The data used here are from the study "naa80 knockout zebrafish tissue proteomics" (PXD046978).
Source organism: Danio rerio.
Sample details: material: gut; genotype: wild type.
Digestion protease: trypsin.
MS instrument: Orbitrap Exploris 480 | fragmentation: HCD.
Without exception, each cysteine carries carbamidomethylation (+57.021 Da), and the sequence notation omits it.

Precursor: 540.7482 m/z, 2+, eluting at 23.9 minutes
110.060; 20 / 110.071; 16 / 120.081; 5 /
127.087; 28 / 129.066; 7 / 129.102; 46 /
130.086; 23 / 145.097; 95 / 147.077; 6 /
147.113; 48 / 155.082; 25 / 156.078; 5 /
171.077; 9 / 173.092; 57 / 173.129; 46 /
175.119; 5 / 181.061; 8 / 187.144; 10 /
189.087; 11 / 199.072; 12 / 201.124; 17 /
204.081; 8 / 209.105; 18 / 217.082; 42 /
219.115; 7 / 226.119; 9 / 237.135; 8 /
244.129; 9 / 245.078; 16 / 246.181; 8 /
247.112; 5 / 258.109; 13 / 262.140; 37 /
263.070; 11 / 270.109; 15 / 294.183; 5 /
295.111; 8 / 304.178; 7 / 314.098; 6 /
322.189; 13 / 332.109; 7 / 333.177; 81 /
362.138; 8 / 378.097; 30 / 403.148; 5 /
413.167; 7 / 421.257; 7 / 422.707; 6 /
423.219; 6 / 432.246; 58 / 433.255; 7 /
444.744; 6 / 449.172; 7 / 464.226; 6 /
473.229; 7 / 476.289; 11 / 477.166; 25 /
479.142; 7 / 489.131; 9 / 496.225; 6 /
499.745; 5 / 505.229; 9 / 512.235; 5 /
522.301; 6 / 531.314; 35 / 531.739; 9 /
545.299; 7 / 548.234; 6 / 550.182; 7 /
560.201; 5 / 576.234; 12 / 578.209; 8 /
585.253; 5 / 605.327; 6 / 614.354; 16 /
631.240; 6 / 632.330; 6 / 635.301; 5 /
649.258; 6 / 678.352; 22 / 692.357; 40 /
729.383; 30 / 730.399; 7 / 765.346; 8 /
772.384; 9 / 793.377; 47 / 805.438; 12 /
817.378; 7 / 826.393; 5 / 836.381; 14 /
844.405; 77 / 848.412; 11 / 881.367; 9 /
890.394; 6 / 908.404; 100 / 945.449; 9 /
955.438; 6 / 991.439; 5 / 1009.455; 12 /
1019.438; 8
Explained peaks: 129.10 y1-H2O, 130.09 y1-NH3, 145.10 a2, 147.11 y1, 155.08 b2-H2O, 173.09 b2, 189.09 int. TD-CO, 199.07 int. TD-H2O, 217.08 int. TD, 219.12 int. M[Oxidation]V-CO, 244.13 y2-H2O, 247.11 int. M[Oxidation]V, 262.14 y2, 263.07 int. DM[Oxidation], 270.11 b3-H2O, 314.10 int. TDD-H2O, 332.11 int. TDD, 333.18 y3, 362.14 int. DM[Oxidation]V, 378.10 int. DDM[Oxidation], 403.15 b4, 432.25 y4, 473.23 y9-CH4SO 2+, 477.17 int. DDM[Oxidation]V, 479.14 int. TDDM[Oxidation], 496.23 y9-H2O 2+, 505.23 y9 2+, 531.31 y5, 531.74 parent-H2O 2+, 550.18 b5, 585.25 b6-CH4SO, 614.35 y6-CH4SO, 631.24 b6-H2O, 678.35 y6, 729.38 y7-CH4SO, 793.38 y7, 844.41 y8-CH4SO, 890.39 y8-H2O, 908.40 y8, 945.45 y9-CH4SO, 991.44 y9-H2O, 1009.46 y9
Candidate peptides:
1) ATDDM[Oxidation]VVADK (0.99)
Formula: C43H73N11O19S; Monoisotopic mass: 1079.4805 Da; Backbone bonds with an ion: 9 of 9; Observed mass: 1079.482 Da